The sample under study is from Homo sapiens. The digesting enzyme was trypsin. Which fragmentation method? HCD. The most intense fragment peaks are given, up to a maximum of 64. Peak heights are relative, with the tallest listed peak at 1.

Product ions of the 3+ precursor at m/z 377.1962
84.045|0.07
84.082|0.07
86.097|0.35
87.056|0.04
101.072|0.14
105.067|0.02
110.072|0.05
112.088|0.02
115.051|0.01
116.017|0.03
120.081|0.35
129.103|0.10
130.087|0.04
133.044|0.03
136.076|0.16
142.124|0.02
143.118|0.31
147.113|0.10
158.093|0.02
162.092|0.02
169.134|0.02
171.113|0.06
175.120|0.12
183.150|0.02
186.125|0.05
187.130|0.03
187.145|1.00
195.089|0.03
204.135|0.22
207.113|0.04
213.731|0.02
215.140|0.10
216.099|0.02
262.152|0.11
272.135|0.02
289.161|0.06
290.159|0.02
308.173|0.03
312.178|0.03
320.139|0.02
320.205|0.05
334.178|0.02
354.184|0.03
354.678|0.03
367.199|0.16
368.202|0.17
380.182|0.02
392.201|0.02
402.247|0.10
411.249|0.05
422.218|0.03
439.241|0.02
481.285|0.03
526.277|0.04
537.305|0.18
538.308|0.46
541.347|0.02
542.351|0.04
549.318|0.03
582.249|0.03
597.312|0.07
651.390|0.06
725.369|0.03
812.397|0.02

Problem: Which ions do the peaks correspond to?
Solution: y1 +R (175.12), y2 +H (312.18), y3 +V (411.25), y4 +D (526.28), y5 +A (597.31), y6 +Q (725.37), y7 +S (812.40), b2 +GI (171.11), y1-NH3 (158.09), y5-H2O++ (290.16), y6-H2O++ (354.18), y6-NH3++ (354.68), a2 (143.12), imm(Q-NH3) (84.05), imm(L/I) (86.10), imm(Q) (101.07), imm(H) (110.07), imm(R-NH3) (112.09), imm(F) (120.08)

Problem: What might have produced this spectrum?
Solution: GIFSQADVHR
Confidence: confident, 99%
Runners-up: none
Probably mixed in: HGINC(cam)FINR, charge 3, m/z 377.52; its peaks: b2 (195.09), y2 (289.16), b3 (308.17), y3 (402.25), b4 (422.22), y4 (549.32), b5 (582.25)